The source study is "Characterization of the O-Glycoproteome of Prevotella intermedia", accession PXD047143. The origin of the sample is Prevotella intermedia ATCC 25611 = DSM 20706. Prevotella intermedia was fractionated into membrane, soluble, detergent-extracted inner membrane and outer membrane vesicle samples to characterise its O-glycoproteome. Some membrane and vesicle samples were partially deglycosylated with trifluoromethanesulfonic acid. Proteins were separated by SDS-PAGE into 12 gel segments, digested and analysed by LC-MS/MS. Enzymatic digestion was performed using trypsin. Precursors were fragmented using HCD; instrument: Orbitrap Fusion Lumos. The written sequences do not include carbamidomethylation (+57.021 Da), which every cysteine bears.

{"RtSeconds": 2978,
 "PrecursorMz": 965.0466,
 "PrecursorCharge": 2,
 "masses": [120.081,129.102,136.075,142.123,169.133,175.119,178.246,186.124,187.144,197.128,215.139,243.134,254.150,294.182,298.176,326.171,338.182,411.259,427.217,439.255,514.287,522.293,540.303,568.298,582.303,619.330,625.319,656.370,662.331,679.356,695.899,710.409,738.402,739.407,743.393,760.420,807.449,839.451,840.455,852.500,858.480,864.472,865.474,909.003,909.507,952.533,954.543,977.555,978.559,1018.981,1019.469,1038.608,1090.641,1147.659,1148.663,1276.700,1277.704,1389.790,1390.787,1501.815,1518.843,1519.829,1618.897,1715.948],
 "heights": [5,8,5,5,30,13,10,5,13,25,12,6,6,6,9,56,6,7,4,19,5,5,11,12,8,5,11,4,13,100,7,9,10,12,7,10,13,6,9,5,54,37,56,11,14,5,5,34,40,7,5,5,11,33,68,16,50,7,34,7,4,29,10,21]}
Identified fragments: 175.119 y1 +R | 338.182 y2 +Y | 582.303 y4 +PF | 679.356 y5 +P | 807.449 y6 +K | 864.472 y7 +G | 977.555 y8 +L | 1090.641 y9 +L | 1147.659 y10 +G | 1276.700 y11 +E | 1389.790 y12 +L | 1518.843 y13 +E | 215.139 b2 +IT | 411.259 b4 +PV | 540.303 b5 +E | 839.451 b8 +LEG | 952.533 b9 +L | 662.331 y5-NH3 | 1501.815 y13-NH3 | 197.128 b2-H2O | 294.182 b3-H2O | 522.293 b5-H2O | 187.144 a2 | 298.176 int. TPV | 326.171 int. PVE | 427.217 int. TPVE | 439.255 int. PVEL | 568.298 int. PVELE | 625.319 int. PVELEG | 120.081 imm. F | 136.075 imm. Y | 978.559 y8 M+1
Shortlist: {"ITPVELEGLLGKPPFYR": "99%"}
Modified residues: none
Molecular formula: C92H145N21O24
Monoisotopic mass: 1928.0771 Da
Backbone bonds with an ion: 13 of 16
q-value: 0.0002
Protein: Lon protease (lon, A0A2M8TTH5)
Species: Prevotella intermedia
Observed mass: 1928.079 Da
Order not shown by the fragments: I1-T2, P3-V4, P14-F15